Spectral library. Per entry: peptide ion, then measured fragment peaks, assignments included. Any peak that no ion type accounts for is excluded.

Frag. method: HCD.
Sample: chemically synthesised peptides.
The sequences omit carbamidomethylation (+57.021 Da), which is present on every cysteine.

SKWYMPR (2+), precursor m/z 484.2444
112.0869 -- 11 (imm. R-NH3)
136.0756 -- 14 (imm. Y)
159.0912 -- 28 (imm. W)
175.1191 -- 56 (y1)
198.1232 -- 63 (b2-H2O)
199.1068 -- 31 (b2-NH3)
216.1340 -- 349 (b2)
255.1448 -- 59 (y2-NH3)
272.1711 -- 64 (y2)
368.1661 -- 50 (y5-NH3^2+)
374.2160 -- 13 (a3)
376.6806 -- 19 (y5^2+)
384.2030 -- 22 (b3-H2O)
402.2137 -- 120 (b3)
432.2115 -- 14 (y6-NH3^2+)
440.7274 -- 42 (y6^2+)
475.2336 -- 114 (precursor-H2O^2+)
475.7284 -- 84 (precursor-NH3^2+)
565.2781 -- 25 (b4)
566.2754 -- 436 (y4)
752.3541 -- 999 (y5)
How sure: high

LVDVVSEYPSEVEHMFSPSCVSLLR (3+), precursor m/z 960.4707
110.0710 -- 32 (imm. H)
136.0752 -- 53 (imm. Y)
169.0966 -- 32 (internal-VS-H2O)
175.1189 -- 130 (y1)
185.1649 -- 535 (a2)
187.1074 -- 195 (internal-VS)
213.1598 -- 385 (b2)
215.1022 -- 184 (internal-VD)
217.0815 -- 60 (internal-SE)
229.1181 -- 25 (internal-EV)
261.1259 -- 26 (internal-YP)
268.1653 -- 30 (internal-VVS-H2O)
286.1761 -- 26 (internal-VVS)
288.2014 -- 33 (y2)
296.1239 -- 36 (internal-PSE-H2O)
298.1400 -- 77 (internal-VSE-H2O)
314.1340 -- 101 (internal-PSE)
314.1715 -- 248 (internal-VDV)
316.1506 -- 48 (internal-VSE)
328.1865 -- 999 (b3)
380.1432 -- 43 (internal-SEY)
399.2603 -- 314 (a4)
413.2044 -- 69 (internal-PSEV)
427.2546 -- 408 (b4)
479.2155 -- 34 (internal-VSEY)
488.3184 -- 60 (y4)
498.3254 -- 51 (a5)
526.3206 -- 47 (b5)
542.2473 -- 67 (internal-PSEVE)
613.3566 -- 37 (b6)
679.3018 -- 93 (internal-PSEVEH)
717.3507 -- 120 (y12^2+)
781.8789 -- 30 (y13^2+)
831.4112 -- 58 (y14^2+)
834.4526 -- 29 (y7)
895.9448 -- 31 (y15^2+)
931.5053 -- 364 (y8)
939.4462 -- 41 (y16^2+)
978.9778 -- 46 (y17-H2O^2+)
979.4728 -- 61 (y17-NH3^2+)
987.9766 -- 701 (y17^2+)
1018.5358 -- 348 (y9)
1060.4994 -- 36 (y18-H2O^2+)
1069.5059 -- 378 (y18^2+)
1125.0292 -- 62 (y19-H2O^2+)
1165.6060 -- 424 (y10)
1168.5508 -- 84 (y20-H2O^2+)
1177.5518 -- 624 (y20^2+)
1218.0880 -- 35 (y21-H2O^2+)
1227.0801 -- 283 (y21^2+)
1276.6172 -- 52 (y22^2+)
1296.6425 -- 322 (y11)
1334.1232 -- 129 (y23^2+)
1433.6971 -- 245 (y12)
1562.7590 -- 179 (y13)
1661.8218 -- 52 (y14)
1974.9504 -- 71 (y17)
How sure: high

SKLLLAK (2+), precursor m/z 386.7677
129.1022 -- 999 (y1-H2O)
130.0865 -- 125 (y1-NH3)
147.1128 -- 213 (y1)
157.1338 -- 15 (internal-LA-CO)
185.1290 -- 14 (internal-LA)
198.1230 -- 42 (b2-H2O)
199.1090 -- 29 (b2-NH3)
199.1803 -- 77 (internal-LL-CO)
200.1388 -- 40 (y2-H2O)
201.1233 -- 12 (y2-NH3)
216.1341 -- 139 (b2)
218.1497 -- 261 (y2)
227.1754 -- 200 (internal-LL)
298.2131 -- 28 (internal-LLA)
311.2074 -- 62 (b3-H2O)
313.2221 -- 10 (y3-H2O)
329.2190 -- 64 (b3)
331.2334 -- 185 (y3)
334.7381 -- 60 (y6-NH3^2+)
340.2592 -- 114 (internal-LLL)
343.2513 -- 42 (y6^2+)
411.2953 -- 28 (internal-LLLA)
426.3039 -- 11 (y4-H2O)
442.3033 -- 45 (b4)
444.3175 -- 174 (y4)
555.3842 -- 19 (b5)
557.4017 -- 371 (y5)
685.4943 -- 26 (y6)
How sure: high

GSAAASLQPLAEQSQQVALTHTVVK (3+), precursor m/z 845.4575
101.0704 -- 52 (imm. Q)
129.1017 -- 40 (y1-H2O)
143.0809 -- 38 (internal-AA)
147.1121 -- 55 (y1)
173.1279 -- 54 (y3^2+)
183.1491 -- 86 (internal-PL-CO)
198.0872 -- 392 (b3-H2O)
201.1226 -- 58 (internal-SL)
211.1445 -- 97 (internal-PL)
212.1025 -- 48 (internal-SAA-H2O)
216.0978 -- 249 (b3)
230.1141 -- 74 (internal-SAA)
242.1494 -- 92 (internal-LQ)
246.1811 -- 74 (y2)
259.1389 -- 88 (a4)
269.1233 -- 109 (b4-H2O)
282.1811 -- 93 (internal-PLA)
287.1342 -- 212 (b4)
329.1466 -- 60 (internal-AEQ)
329.1825 -- 56 (internal-SLQ)
330.1793 -- 73 (a5)
340.1612 -- 134 (b5-H2O)
345.2479 -- 42 (y3)
358.1702 -- 110 (b5)
400.2190 -- 53 (internal-ASLQ)
411.2237 -- 130 (internal-PLAE)
426.2362 -- 52 (internal-SLQP)
427.1925 -- 101 (b6-H2O)
445.2048 -- 73 (b6)
446.2961 -- 108 (y4)
539.2830 -- 113 (internal-PLAEQ)
540.2780 -- 158 (b7-H2O)
558.2870 -- 56 (b7)
583.3578 -- 149 (y5)
668.3355 -- 75 (b8-H2O)
684.4048 -- 205 (y6)
686.3479 -- 44 (b8)
784.4186 -- 50 (y14^2+)
797.4868 -- 119 (y7)
819.9453 -- 107 (y15^2+)
868.5251 -- 320 (y8)
916.0073 -- 102 (y17-H2O^2+)
916.5035 -- 170 (y17-NH3^2+)
925.0126 -- 999 (y17^2+)
967.5920 -- 186 (y9)
980.0392 -- 180 (y18-H2O^2+)
980.5343 -- 389 (y18-NH3^2+)
1078.6133 -- 54 (y10-NH3)
1089.0983 -- 76 (y20^2+)
1095.6536 -- 107 (y10)
1124.6156 -- 38 (y21^2+)
1223.7114 -- 59 (y11)
1310.7419 -- 162 (y12)
1421.7704 -- 58 (y13-NH3)
1438.7993 -- 94 (y13)
1567.8303 -- 74 (y14)
1638.8781 -- 54 (y15)
1849.0143 -- 53 (y17)
How sure: high